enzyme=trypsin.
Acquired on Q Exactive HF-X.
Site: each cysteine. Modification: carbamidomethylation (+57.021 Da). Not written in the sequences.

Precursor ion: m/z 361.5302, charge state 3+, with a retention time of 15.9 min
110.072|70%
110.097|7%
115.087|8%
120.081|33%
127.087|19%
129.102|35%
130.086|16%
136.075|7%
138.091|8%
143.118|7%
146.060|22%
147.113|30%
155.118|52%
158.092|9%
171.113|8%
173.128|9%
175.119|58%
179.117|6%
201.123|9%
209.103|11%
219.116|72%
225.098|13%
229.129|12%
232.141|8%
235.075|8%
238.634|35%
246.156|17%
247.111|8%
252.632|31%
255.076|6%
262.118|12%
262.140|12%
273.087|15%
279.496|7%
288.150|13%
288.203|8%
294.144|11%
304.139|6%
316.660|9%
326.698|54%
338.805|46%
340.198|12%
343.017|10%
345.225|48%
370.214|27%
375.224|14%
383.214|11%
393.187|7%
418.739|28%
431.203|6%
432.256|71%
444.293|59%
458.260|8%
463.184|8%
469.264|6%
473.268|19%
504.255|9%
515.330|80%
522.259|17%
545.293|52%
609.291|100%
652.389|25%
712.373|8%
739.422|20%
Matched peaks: 175.12 (y_1), 246.16 (y_2), 345.23 (y_3), 444.29 (y_4), 515.33 (y_5), 652.39 (y_6), 326.70 (y_6 2+), 739.42 (y_7), 370.21 (y_7 2+), 418.74 (y_8 2+), 279.50 (y_8 3+), 247.11 (b_2), 158.09 (y_1-NH3), 229.13 (y_2-NH3), 504.26 (b_5-CH4SO), 219.12 (a_2), 340.20 (parent-CH4SO 3+), 143.12 (AV-CO internal), 171.11 (AV internal), 209.10 (HA internal), 225.10 (SH internal), 393.19 (PSHA internal), 110.07 (immonium H)
Suggested sequence: M[Oxidation]VPSHAVVAR (0.99)
Modified residues: oxidation on M1
Matched intensity: 45%
Cleavages seen: 8 of 9
Protein's organism: Bos taurus
Measured neutral mass: 1081.569 Da
Cleavage: one end was not made by the enzyme
Residues whose order the peaks leave open: M1-V2